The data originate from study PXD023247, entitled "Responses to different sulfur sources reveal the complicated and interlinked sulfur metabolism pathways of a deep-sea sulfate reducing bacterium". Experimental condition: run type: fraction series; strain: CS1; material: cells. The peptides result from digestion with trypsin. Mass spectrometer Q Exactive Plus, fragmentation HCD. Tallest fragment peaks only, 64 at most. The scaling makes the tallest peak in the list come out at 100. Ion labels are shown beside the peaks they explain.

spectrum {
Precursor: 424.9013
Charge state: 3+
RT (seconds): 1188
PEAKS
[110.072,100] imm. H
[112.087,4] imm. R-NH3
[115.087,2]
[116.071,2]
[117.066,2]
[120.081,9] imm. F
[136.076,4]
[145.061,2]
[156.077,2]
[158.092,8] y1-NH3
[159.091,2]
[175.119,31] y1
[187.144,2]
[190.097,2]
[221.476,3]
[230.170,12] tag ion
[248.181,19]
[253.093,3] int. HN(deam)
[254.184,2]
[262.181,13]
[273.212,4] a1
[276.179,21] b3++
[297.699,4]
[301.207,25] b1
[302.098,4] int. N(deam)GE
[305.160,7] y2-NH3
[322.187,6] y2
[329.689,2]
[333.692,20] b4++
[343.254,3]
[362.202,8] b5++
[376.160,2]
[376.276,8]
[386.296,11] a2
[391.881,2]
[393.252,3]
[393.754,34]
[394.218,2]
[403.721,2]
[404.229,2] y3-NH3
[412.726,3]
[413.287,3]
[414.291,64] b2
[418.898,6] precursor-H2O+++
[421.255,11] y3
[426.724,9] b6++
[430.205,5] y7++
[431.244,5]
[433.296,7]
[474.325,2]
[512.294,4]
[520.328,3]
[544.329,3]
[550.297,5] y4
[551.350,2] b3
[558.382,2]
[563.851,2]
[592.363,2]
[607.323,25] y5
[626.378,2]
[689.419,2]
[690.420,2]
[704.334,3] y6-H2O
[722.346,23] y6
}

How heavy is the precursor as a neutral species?
With 1.00728 as the proton mass, (m/z − 1.00728) × 3 = 1271.682 Da.

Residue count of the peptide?
The peptide has 9 residues.

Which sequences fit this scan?
- (tmt)-AIHN(deam)GEVFR [secure, 99%]

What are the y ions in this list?
y1, y2, y3, y4, y5, y6 and y7.

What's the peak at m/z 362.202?
That peak, m/z 362.202, is b5++: the first 5 residues (AIHNG), charge 2+.